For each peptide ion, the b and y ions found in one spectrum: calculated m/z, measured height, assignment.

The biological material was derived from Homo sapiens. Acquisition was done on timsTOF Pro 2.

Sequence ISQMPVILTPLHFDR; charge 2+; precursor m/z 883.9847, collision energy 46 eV
290.1459	71	y2
329.1819	74	b3
437.2143	26	y3
460.2224	17	b4
557.2752	38	b5
574.2732	11	y4
656.3436	35	b6
769.4277	4	b7
784.4100	100	y6
882.5117	32	b8
885.4577	31	y7
983.5594	27	b9
998.5418	58	y8
1111.6259	21	y9
1210.6942	29	y10
1307.7471	54	y11

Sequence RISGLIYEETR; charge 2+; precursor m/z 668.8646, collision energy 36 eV
276.1666	100	y2
405.2092	30	y3
414.2459	58	b4
527.3300	72	b5
534.2518	18	y4
640.4141	76	b6
697.3151	44	y5
803.4774	39	b7
810.3992	26	y6
923.4833	27	y7
932.5200	68	b8
980.5048	57	y8
1061.5626	77	b9
1067.5367	66	y9
1162.6102	21	b10
1180.6208	25	y10

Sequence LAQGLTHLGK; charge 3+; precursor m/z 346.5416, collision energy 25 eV
204.1343	34	y2
278.1661	51	y5^2+
317.2183	28	y3
363.2189	47	y7^2+
446.2560	54	b9^2+
454.2773	62	y4
555.3250	100	y5
668.4090	36	y6
725.4305	69	y7
853.4890	35	y8

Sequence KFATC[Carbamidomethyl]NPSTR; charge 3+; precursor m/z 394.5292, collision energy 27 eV
276.1666	28	y2
347.2078	40	b3
363.1987	40	y3
448.2554	37	b4
460.2514	100	y4
504.2344	4	b9^2+
574.2944	30	y5
608.2861	47	b5
722.3290	48	b6

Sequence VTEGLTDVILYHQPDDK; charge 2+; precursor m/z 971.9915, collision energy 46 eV
201.1234	95	b2
377.1667	58	y3
387.1874	64	b4
474.2195	47	y4
500.2715	60	b5
601.3192	77	b6
602.2780	31	y5
716.3461	47	b7
739.3369	53	y6
815.4146	38	b8
902.4003	26	y7
928.4986	41	b9
1015.4843	100	y8
1041.5826	17	b10
1128.5684	35	y9
1227.6368	31	y10
1342.6638	31	y11
1443.7114	38	y12
1469.7634	19	b13
1681.8431	36	b15